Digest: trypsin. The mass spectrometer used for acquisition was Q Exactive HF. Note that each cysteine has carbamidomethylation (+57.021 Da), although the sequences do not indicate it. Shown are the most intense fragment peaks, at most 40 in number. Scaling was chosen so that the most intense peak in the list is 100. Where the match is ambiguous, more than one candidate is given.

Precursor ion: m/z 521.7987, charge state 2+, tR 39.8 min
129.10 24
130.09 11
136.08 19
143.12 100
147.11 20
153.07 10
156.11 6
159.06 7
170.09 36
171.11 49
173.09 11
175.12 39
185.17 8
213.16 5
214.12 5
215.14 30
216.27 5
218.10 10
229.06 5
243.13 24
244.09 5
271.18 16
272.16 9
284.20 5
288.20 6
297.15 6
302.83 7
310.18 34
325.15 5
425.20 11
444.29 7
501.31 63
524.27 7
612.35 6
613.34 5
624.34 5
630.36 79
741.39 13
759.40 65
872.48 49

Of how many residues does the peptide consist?
Residues: 10.

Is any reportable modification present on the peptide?
None to report.

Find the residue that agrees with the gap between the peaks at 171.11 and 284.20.
With a residue mass of 113.08, leucine or isoleucine (L/I) matches the gap of 113.09.

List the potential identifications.
AVLEEGGVIR
Probability correct: 99%

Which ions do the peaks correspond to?
175.12: y1, 288.20: y2, 444.29: y4, 501.31: y5, 630.36: y6, 759.40: y7, 872.48: y8, 171.11: b2, 284.20: b3, 271.18: y2-NH3, 612.35: y6-H2O, 613.34: y6-NH3, 741.39: y7-H2O, 524.27: b5-H2O, 143.12: a2, 185.17: VL-CO internal, 213.16: VL internal, 214.12: GGV internal, 215.14: LE-CO internal, 243.13: LE internal, 244.09: EGG internal

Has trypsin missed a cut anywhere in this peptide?
Zero.

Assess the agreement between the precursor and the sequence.
We calculate m/z 521.7982, so the error is +0.9 ppm.